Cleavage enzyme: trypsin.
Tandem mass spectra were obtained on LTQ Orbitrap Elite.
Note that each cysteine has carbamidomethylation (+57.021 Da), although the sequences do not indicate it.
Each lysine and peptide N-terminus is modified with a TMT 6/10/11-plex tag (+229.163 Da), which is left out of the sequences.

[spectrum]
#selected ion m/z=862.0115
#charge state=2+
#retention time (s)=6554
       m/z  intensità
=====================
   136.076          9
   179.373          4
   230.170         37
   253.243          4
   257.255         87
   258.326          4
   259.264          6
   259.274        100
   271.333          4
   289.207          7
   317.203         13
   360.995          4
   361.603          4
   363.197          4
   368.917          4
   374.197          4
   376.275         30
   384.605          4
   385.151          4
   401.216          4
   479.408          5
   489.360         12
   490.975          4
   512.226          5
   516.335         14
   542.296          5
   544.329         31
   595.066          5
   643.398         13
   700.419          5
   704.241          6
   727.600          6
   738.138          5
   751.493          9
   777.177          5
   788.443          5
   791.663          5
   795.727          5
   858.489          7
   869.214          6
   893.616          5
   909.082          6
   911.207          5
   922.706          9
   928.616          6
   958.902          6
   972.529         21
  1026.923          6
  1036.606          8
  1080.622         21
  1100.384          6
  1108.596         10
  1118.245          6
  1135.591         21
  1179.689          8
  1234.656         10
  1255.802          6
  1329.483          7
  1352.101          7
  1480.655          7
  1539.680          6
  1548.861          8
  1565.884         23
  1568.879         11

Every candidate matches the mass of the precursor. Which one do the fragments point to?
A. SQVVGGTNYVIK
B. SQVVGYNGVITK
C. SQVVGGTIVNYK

Candidate A: SQVVGGTNYVIK.

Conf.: very high, 99%
Peak assignments: 136.076 imm. Y | 230.170 tag ion | 289.207 a1 | 317.203 b1 | 376.275 y1 | 489.360 y2 | 516.335 a3 | 544.329 b3 | 643.398 b4 | 700.419 b5 | 751.493 y4 | 858.489 b7 | 972.529 b8 | 1080.622 y8 | 1135.591 b9 | 1179.689 y9 | 1234.656 b10